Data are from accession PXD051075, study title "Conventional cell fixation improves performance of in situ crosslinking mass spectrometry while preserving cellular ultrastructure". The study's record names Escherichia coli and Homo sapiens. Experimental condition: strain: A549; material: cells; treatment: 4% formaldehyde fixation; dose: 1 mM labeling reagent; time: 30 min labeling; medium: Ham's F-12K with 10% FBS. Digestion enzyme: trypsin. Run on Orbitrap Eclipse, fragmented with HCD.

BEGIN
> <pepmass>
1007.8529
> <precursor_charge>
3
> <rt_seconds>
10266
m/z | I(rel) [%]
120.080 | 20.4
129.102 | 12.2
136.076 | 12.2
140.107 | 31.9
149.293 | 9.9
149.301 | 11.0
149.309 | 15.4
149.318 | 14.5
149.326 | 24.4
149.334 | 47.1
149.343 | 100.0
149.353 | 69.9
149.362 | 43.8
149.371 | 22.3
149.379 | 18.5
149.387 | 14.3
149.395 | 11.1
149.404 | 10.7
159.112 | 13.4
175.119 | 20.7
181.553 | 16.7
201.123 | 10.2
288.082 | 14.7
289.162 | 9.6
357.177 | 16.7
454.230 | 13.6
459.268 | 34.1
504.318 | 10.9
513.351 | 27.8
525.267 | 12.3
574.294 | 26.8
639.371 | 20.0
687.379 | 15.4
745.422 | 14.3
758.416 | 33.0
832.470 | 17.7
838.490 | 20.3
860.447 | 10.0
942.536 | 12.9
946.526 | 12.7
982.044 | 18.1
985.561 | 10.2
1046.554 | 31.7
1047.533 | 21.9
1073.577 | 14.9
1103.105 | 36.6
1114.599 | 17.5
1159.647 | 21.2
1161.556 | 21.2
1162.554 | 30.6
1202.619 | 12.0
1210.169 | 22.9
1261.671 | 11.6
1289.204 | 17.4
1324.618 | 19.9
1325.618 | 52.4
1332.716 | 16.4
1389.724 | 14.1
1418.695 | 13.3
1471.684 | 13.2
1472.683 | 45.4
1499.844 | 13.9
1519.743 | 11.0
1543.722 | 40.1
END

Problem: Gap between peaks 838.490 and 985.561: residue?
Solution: The peaks are 147.071 apart, matching phenylalanine (F) with residue mass 147.068.

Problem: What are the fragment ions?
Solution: 175.119 y1 +R, 289.162 y2 +N, 459.268 y4 +GL, 574.294 y5 +D, 687.379 y6 +I, 758.416 y7 +A, 942.536 y8 +K[Propionyl], 1073.577 y9 +M, 1202.619 y10 +E, 1418.695 y12 +SE, 1519.743 y13 +T, 838.490 b7, 985.561 b8 +F, 1114.599 b9 +E, 1261.671 b10 +F, 1389.724 b11 +Q, 357.177 int(AIDG), 120.080 imm(F)

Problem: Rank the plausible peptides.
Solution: IRQNVQVFEFQLTSEEMK[Propionyl]AIDGLNR
Assignment confidence: 90%

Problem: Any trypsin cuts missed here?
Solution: The missed-cleavage count is 1, with no cut after R2.